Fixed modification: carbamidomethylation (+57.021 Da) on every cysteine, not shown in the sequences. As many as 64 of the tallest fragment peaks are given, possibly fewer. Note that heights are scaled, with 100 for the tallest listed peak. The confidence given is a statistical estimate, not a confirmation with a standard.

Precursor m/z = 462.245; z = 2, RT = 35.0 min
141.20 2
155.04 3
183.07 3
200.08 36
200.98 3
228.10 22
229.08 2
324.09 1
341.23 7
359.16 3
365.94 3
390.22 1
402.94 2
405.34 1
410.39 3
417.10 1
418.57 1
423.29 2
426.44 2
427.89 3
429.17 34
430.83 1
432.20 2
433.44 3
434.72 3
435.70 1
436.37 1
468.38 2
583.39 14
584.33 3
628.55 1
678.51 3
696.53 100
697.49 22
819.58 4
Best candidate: NIIDTYGK
Chance of being right: 99%
PTMs: none | Elemental formula: C41H66N10O14 | Monoisotopic mass: 922.4760 Da | Intensity explained: 70% | Bond coverage: 2 of 7 | Species: Gallus gallus
Peaks accounted for:
583.39,y5
696.53,y6 +I
228.10,b2 +NI
341.23,b3 +I
678.51,y6-H2O
200.08,a2
584.33,y5 isotope
697.49,y6 isotope

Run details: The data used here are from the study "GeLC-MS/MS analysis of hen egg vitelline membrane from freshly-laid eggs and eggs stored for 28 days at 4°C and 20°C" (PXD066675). Sample from Gallus gallus. The study asks how the proteome of the hen egg vitelline membrane changes during 28 days of egg storage at 4 °C and at 20 °C. Membranes from freshly laid eggs and from stored eggs were pooled (six pools of four eggs per condition) and analysed by label-free GeLC-MS/MS in technical triplicate. Recorded for this sample: strain: Lohmann Tradition laying hens; material: egg vitelline membrane; time: 0 days (freshly laid); treatment: none (freshly laid). Protease: trypsin. Data acquired on LTQ Orbitrap Velos. Fragment tolerance: 0.5 m/z.